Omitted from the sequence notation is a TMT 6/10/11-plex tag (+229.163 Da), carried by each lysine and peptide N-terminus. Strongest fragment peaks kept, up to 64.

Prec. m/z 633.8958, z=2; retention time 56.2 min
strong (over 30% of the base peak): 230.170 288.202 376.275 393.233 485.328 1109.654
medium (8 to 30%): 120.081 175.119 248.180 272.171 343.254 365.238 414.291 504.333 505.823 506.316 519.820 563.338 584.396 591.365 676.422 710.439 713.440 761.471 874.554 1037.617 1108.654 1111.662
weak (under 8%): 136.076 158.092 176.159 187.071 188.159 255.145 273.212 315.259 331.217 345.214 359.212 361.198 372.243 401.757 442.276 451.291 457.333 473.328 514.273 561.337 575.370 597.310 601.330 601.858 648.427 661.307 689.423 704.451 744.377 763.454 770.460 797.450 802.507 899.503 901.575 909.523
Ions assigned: 376.275 (y1), 504.333 (y2), 591.365 (y3), 704.451 (y4), 761.471 (y5), 874.554 (y6), 393.233 (b1), 506.316 (b2), 563.338 (b3), 676.422 (b4), 763.454 (b5), 365.238 (a1), 648.427 (a4), 136.076 (imm(Y)), 230.170 (intact tag)
Matches:
#1 YLGLSQK, probability 0.99
PTMs: only the fixed ones; Mass error: +1.7 ppm; Measured neutral mass: 1265.777 Da
Probable co-eluting peptide: IAAVEGEEFM(ox)QQM(ox)R (3+), giving 175.119 (y1), 414.291 (b2), 485.328 (b3), 584.396 (b4), 713.440 (b5), 770.460 (b6), 899.503 (b7)

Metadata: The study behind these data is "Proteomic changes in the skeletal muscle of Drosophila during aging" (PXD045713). Material from Drosophila melanogaster was analysed. Experimental condition: run type: fraction series; strain: w1118; material: thorax (skeletal muscle), male; mixed conditions: age 1 week and 8 weeks; fraction: 10. Proteolysis was carried out with trypsin. The spectra come from Orbitrap Fusion, and fragmentation was by HCD.